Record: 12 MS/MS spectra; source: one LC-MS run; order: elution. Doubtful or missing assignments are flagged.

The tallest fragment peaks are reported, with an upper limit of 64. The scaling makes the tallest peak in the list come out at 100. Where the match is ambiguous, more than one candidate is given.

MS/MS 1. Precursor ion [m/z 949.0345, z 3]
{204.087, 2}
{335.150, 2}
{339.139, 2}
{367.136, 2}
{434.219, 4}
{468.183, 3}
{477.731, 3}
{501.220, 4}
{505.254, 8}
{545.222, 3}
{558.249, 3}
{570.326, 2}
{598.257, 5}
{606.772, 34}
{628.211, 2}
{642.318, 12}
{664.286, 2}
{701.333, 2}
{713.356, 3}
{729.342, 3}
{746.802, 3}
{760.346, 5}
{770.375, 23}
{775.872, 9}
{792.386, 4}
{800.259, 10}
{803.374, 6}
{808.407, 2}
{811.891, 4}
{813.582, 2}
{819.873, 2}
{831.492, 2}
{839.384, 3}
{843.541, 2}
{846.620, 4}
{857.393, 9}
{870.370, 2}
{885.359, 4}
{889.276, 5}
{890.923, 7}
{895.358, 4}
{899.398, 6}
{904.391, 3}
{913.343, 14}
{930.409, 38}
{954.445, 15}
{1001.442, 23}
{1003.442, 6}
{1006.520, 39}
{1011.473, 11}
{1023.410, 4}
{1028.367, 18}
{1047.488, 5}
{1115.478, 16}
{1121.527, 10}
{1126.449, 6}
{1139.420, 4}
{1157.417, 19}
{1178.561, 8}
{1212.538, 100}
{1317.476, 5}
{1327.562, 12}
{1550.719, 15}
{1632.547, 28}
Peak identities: 335.15 is y2, 339.14 is a4, 367.14 is b4, 434.22 is y3, 468.18 is b5, 501.22 is y9^2, 505.25 is y4, 558.25 is y10^2, 598.26 is y11-NH3^2, 606.77 is y11^2, 628.21 is b6, 642.32 is y5, 664.29 is y12^2, 713.36 is y6, 770.38 is y7, 800.26 is b8, 913.34 is b9, 930.41 is y8, 1001.44 is y9, 1028.37 is b10, 1115.48 is y10, 1139.42 is b11-H2O, 1157.42 is b11, 1212.54 is y11, 1327.56 is y12, 1632.55 is b15
Possible peptides:
1. GDGHTC[Carbamidomethyl]GDIDEC[Carbamidomethyl]AEDPNAC[Carbamidomethyl]GAHAVC[Carbamidomethyl]R isolated at M+1: confident
Theoretical neutral mass: 2843.0752 Da | From protein: Microneme protein MIC12 (BN1205_109190, B9QP44) | Neutral mass: 2844.082 Da (M+1 peak)

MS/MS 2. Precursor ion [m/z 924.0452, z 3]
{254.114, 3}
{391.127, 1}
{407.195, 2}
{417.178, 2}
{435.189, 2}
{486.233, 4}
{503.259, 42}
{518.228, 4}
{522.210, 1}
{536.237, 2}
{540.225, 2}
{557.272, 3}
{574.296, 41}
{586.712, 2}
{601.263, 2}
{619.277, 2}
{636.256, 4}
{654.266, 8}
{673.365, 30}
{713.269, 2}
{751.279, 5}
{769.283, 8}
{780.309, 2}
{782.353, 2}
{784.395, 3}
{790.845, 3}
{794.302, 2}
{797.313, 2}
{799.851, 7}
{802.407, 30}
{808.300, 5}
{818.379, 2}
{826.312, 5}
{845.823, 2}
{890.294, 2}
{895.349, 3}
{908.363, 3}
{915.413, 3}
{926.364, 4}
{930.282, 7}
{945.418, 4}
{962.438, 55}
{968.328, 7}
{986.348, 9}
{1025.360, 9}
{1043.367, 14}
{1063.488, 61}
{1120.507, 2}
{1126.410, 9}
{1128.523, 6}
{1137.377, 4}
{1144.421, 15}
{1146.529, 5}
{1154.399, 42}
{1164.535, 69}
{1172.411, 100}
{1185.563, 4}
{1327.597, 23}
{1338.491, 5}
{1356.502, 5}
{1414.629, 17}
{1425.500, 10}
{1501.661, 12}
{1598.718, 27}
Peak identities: 391.13 is internal TC[Carbamidomethyl]E, 435.19 is internal PSSY, 486.23 is y5-NH3, 503.26 is y5, 522.21 is b4-H2O, 536.24 is internal PSSYT, 540.23 is b4, 557.27 is y6-NH3, 574.30 is y6, 586.71 is b10^2, 636.26 is b5-H2O, 654.27 is b5, 673.37 is y7, 713.27 is b13-H2O^2, 751.28 is b6-H2O, 784.40 is y8-H2O, 802.41 is y8, 808.30 is b7-H2O, 826.31 is b7, 945.42 is y9-NH3, 962.44 is y9, 968.33 is b8-H2O, 986.35 is b8, 1025.36 is b9-H2O, 1043.37 is b9, 1063.49 is y10, 1144.42 is a10, 1146.53 is y11-H2O, 1154.40 is b10-H2O, 1164.54 is y11, 1172.41 is b10, 1327.60 is y12, 1338.49 is b12-H2O, 1356.50 is b12, 1414.63 is y13, 1501.66 is y14, 1598.72 is y15
Possible peptides:
1. ELC[Carbamidomethyl]HNN[Deamidated]GC[Carbamidomethyl]GEPSSYTTC[Carbamidomethyl]EVAPSGSR: confident
Theoretical neutral mass: 2769.1065 Da | Mass error: +2.6 ppm | From protein: Micronemal protein 1 galectin-like domain-containing protein (BN1205_034010, B9QG92) | Neutral mass: 2769.114 Da

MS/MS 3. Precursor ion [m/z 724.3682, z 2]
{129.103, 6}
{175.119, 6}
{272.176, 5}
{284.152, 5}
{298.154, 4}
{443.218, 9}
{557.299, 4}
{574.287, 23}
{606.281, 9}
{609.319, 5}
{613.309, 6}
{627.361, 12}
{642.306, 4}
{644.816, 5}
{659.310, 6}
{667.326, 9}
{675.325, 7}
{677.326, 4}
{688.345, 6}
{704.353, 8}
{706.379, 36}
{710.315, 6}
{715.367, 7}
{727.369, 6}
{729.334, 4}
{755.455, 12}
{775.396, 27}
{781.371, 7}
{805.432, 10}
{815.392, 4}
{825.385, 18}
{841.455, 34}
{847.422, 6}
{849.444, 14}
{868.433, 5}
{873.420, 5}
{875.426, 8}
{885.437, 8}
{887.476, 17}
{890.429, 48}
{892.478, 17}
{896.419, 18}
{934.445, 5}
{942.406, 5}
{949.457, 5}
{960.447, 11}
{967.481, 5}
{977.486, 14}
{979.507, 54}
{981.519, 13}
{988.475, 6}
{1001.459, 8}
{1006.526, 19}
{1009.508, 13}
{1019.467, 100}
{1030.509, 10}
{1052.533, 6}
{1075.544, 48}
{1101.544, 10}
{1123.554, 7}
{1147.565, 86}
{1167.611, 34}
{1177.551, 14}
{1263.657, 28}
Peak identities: 175.12 is y1, 272.18 is a2, 443.22 is internal EEAL, 574.29 is y10^2, 667.33 is y11^2, 704.35 is y6, 775.40 is y7, 890.43 is y8, 1001.46 is b8, 1019.47 is y9, 1147.57 is y10
Possible peptides:
1. IWKEDAEEALSR isolated at M+1: confident
Theoretical neutral mass: 1445.7151 Da | From protein: Putative U5 snRNP-associated subunit (BN1205_044160, V5BCT2) | Neutral mass: 1446.722 Da (M+1 peak)

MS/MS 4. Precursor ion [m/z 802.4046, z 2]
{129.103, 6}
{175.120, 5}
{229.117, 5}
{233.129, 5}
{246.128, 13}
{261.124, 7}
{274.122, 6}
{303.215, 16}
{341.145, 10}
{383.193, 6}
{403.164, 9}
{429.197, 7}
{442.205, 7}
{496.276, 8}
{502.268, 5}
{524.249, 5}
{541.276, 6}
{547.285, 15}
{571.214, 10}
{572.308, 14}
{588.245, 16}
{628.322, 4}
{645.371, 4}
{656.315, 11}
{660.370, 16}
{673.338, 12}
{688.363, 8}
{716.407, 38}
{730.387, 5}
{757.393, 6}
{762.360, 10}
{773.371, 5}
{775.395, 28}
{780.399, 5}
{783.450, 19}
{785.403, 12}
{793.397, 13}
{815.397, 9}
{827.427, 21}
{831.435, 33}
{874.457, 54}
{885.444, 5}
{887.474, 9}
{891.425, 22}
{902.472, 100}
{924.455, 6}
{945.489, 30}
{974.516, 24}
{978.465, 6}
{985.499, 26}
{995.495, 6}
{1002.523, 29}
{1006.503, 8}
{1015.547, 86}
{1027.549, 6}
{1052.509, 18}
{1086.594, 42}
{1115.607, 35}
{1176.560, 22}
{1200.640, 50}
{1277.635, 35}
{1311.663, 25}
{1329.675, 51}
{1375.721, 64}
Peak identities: 175.12 is y1, 229.12 is internal ID, 246.13 is a2, 274.12 is b2, 303.22 is y2, 403.16 is b3, 571.21 is b5-NH3, 588.25 is b5, 645.37 is y5, 716.41 is y6, 793.40 is prec-NH3^2, 831.44 is y7, 885.44 is y8-NH3, 902.47 is y8, 1015.55 is y9, 1086.59 is y10, 1200.64 is y11, 1311.66 is y12-H2O, 1329.68 is y12
Possible peptides:
1. C[Carbamidomethyl]LENAIADANIDKR isolated at M+1: confident
Theoretical neutral mass: 1601.7832 Da | From protein: Nodulation protein E (BN1205_014190, A0A0F7UNF6) | Neutral mass: 1602.795 Da (M+1 peak)

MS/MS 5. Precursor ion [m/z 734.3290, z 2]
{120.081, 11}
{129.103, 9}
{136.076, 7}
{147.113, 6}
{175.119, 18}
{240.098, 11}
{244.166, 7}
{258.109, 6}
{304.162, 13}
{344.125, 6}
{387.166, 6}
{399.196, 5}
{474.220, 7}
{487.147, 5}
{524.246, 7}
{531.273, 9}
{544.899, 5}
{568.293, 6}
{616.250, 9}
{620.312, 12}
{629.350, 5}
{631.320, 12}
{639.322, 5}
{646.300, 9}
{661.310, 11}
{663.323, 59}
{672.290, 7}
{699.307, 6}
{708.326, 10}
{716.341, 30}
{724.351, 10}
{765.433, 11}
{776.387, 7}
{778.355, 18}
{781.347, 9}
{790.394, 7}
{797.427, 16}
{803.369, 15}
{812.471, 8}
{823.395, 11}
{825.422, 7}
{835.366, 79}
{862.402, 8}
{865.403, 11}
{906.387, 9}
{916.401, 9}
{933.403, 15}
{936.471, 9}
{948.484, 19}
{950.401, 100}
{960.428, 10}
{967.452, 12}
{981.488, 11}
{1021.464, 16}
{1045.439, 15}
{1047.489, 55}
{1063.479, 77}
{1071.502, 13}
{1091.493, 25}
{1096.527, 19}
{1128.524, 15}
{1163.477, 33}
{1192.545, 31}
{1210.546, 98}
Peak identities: nothing assigned
Possible peptides: unassigned
Neutral mass: 1466.643 Da

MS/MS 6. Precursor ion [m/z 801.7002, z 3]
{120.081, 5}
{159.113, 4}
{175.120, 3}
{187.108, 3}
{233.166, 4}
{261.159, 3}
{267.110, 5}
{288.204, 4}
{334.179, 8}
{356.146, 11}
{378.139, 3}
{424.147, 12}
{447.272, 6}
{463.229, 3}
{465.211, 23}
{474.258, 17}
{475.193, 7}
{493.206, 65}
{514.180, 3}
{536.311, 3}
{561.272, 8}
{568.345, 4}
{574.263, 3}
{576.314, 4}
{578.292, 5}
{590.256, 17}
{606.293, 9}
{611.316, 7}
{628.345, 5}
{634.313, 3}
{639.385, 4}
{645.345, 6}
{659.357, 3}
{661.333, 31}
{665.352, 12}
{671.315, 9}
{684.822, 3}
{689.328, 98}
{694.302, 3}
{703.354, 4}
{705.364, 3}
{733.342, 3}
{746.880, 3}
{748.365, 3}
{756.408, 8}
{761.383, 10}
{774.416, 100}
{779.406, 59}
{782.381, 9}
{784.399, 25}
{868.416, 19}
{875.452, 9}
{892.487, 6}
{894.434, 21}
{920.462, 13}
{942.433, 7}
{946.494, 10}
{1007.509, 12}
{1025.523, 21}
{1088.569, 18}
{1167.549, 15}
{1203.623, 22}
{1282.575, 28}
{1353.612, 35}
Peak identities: 120.08 is immonium F, 159.11 is a2, 187.11 is b2, 334.18 is b3, 465.21 is internal HPTE, 474.26 is y4, 611.32 is y5, 779.41 is y7, 894.43 is y8, 1007.51 is y9, 1167.55 is y10, 1282.58 is y11, 1353.61 is y12
Possible peptides:
1. SVFLEESDAAADC[Carbamidomethyl]IDPAHPTEK isolated at M+1: confident
Theoretical neutral mass: 2401.0744 Da | From protein: tRNA (Uracil-5-)-methyltransferase (BN1205_001350, B6KHN4) | Neutral mass: 2402.079 Da (M+1 peak)

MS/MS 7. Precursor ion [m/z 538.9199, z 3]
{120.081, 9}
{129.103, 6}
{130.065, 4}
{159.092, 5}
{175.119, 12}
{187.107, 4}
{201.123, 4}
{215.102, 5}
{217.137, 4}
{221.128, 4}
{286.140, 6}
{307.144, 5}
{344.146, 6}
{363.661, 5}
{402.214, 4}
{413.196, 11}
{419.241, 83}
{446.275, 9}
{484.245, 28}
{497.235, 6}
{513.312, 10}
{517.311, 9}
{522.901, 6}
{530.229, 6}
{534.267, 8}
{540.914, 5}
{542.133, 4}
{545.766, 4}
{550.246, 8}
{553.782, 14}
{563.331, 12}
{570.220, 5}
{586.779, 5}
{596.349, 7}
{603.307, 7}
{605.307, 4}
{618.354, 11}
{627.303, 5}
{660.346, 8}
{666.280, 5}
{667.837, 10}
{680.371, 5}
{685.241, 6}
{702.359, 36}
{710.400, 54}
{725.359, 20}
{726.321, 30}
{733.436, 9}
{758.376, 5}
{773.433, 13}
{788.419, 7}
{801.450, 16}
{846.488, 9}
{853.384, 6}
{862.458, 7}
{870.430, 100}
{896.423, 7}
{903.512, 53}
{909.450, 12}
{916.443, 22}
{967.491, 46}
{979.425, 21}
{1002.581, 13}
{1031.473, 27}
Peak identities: nothing assigned
Possible peptides: no confident match
Neutral mass: 1613.738 Da

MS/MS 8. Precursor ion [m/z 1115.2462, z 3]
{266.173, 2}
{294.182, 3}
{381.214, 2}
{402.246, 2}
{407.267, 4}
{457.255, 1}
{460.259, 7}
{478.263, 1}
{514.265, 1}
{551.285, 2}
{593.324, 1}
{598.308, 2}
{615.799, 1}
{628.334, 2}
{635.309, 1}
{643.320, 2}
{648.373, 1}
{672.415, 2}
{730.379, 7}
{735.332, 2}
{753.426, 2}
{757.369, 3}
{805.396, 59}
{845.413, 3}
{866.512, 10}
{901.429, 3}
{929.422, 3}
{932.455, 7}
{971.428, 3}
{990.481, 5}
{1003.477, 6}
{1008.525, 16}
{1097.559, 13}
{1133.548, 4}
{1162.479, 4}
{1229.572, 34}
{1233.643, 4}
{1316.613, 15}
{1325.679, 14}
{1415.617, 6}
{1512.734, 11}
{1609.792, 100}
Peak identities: 294.18 is internal PPV, 381.21 is internal PPVS, 402.25 is y3, 407.27 is internal PPVL, 460.26 is internal PPPPA, 478.26 is internal PPVSP, 551.29 is internal PPAVAD, 593.32 is b6, 730.38 is y7, 805.40 is y16^2, 845.41 is y8, 932.46 is y9, 1003.48 is y10, 1008.53 is y20^2, 1229.57 is y12, 1316.61 is y13, 1325.68 is b14, 1512.73 is y15, 1609.79 is y16
Possible peptides:
1. DLPPAVADSPPPPAPPVLPPVSPEASDAAADVQR isolated at M+3: probable
Theoretical neutral mass: 3339.6987 Da | Neutral mass: 3342.717 Da (M+3 peak)

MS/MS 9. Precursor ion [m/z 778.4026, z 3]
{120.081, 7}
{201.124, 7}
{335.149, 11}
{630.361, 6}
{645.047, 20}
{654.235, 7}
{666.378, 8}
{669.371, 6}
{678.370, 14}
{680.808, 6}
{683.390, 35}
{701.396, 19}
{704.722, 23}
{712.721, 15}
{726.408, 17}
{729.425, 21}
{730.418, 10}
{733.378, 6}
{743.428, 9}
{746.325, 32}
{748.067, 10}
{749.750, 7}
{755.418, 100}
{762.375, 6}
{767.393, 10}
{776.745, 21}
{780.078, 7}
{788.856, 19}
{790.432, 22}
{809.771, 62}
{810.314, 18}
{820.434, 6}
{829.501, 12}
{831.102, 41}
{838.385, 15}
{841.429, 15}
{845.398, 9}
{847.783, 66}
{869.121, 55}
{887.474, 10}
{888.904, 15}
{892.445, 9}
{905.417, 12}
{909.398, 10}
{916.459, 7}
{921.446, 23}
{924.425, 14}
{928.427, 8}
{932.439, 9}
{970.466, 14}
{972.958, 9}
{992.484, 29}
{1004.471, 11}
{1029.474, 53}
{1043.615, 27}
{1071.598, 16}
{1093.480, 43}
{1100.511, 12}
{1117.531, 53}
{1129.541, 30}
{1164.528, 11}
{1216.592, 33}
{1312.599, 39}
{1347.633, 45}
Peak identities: 120.08 is immonium F, 335.15 is y2, 630.36 is b6, 654.24 is y5, 729.43 is b7, 746.33 is y7-CH4SO, 810.31 is y7, 845.40 is y8-CH4SO, 892.45 is y17-NH3^2, 909.40 is y8, 1029.47 is y10-CH4SO, 1093.48 is y10, 1100.51 is y11-CH4SO, 1164.53 is y11, 1312.60 is y13-CH4SO
Possible peptides:
1. IAQAFVVLLPDAPSVGVM[Oxidation]GDC[Carbamidomethyl]R isolated at M+2: likely
Neutral mass: 2332.186 Da (M+2 peak)

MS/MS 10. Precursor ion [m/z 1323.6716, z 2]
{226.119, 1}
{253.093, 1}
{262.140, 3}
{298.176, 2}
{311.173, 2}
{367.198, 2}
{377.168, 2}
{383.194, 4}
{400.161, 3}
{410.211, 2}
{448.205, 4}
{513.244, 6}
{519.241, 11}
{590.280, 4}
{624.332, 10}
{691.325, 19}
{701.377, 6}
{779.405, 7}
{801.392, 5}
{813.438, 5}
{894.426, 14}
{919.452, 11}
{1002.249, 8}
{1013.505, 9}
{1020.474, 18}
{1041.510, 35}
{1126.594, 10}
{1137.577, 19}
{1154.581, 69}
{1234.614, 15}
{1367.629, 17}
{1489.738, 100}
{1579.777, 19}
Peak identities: 253.09 is internal HD, 262.14 is y2, 298.18 is internal PVT, 377.17 is y3, 400.16 is internal HDF, 410.21 is b5-H2O, 448.21 is y4, 513.24 is internal IHDF, 519.24 is y5, 590.28 is y6, 624.33 is b7-H2O, 691.33 is y7, 779.41 is b8, 894.43 is b9, 919.45 is y9, 1013.51 is a10, 1020.47 is y10, 1041.51 is b10, 1126.59 is a11, 1154.58 is b11, 1234.61 is y12, 1489.74 is y15
Possible peptides:
1. GSSPVTIHDFLPSATLTEVTAAADDK isolated at M+3: confident
Theoretical neutral mass: 2642.3075 Da | From protein: SAG-related sequence SRS22A (TGRH88_032100, A0A7J6K982) | Neutral mass: 2645.329 Da (M+3 peak)

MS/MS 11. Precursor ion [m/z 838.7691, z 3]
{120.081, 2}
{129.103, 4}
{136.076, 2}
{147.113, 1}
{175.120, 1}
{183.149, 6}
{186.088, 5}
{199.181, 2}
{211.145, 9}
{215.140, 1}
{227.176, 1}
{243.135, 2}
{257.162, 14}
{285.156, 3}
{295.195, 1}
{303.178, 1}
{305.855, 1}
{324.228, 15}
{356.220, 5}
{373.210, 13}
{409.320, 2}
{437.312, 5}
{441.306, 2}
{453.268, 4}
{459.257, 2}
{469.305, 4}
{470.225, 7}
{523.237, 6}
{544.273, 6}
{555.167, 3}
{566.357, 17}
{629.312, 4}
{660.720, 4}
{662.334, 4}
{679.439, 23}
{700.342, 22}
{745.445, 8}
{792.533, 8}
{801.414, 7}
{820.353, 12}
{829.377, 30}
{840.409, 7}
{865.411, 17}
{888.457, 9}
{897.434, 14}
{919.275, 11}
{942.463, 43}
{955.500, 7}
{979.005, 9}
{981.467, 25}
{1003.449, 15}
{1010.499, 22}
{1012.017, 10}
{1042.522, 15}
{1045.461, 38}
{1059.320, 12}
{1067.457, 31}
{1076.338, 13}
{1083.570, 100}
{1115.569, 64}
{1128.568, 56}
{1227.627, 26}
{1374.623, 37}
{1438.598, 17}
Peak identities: 129.10 is y1-H2O, 147.11 is y1, 186.09 is b3, 257.16 is a4, 285.16 is b4, 324.23 is internal PLL, 373.21 is y3, 437.31 is internal PLLI, 470.23 is y4-NH3, 523.24 is y9^2, 544.27 is y5, 820.35 is y7, 897.43 is y16^2, 981.47 is y9-CH4SO, 1010.50 is y18^2, 1045.46 is y9, 1083.57 is y20-CH4SO^2, 1115.57 is y20^2
Possible peptides:
1. AGGVPLLIELINSGLPQM[Oxidation]EGNPEK with a sodium ion in place of a proton (+21.982 Da); the site is not settled: possible
Neutral mass: 2513.285 Da

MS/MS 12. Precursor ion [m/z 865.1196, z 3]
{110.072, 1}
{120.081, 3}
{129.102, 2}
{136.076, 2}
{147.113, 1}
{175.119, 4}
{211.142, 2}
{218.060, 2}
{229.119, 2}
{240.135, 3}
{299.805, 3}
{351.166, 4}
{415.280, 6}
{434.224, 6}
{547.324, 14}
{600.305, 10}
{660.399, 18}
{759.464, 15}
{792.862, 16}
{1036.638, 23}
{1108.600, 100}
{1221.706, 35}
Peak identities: 136.08 is immonium Y, 175.12 is y1, 218.06 is b2, 547.32 is y5, 600.31 is internal PIM[Oxidation]EL, 660.40 is y6, 759.46 is y7, 1108.60 is y10, 1221.71 is y11
Possible peptides:
1. GC[Carbamidomethyl]IGSLSPIPIM[Oxidation]ELGEYVLTSALR isolated at M+1: probable
Theoretical neutral mass: 2591.3339 Da | From protein: DUF51 family protein (BN1205_089810, B6KFK9) | Neutral mass: 2592.337 Da (M+1 peak)

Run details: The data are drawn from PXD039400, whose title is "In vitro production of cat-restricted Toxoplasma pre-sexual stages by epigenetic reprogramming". The study's record names Homo sapiens and Toxoplasma gondii RH. Infected human fibroblasts were lysed in cell lysis buffer. Proteins were stacked on a NuPAGE gel and digested in-gel with trypsin. NanoLC-MS/MS used a 200 cm µPAC column, a 360-min gradient and a Q Exactive HF. Sample details: strain: RH AP2XII-1 mAID / AP2XI-2 mAID; material: infected human foreskin fibroblast cells; genotype: AP2XII-1 and AP2XI-2 conditional double knockdown (auxin-inducible degron); treatment: indole-3-acetic acid (AP2 depletion); time: 48 h; medium: DMEM with 10% fetal bovine serum. Proteolytic enzyme: trypsin. Run on Q Exactive HF.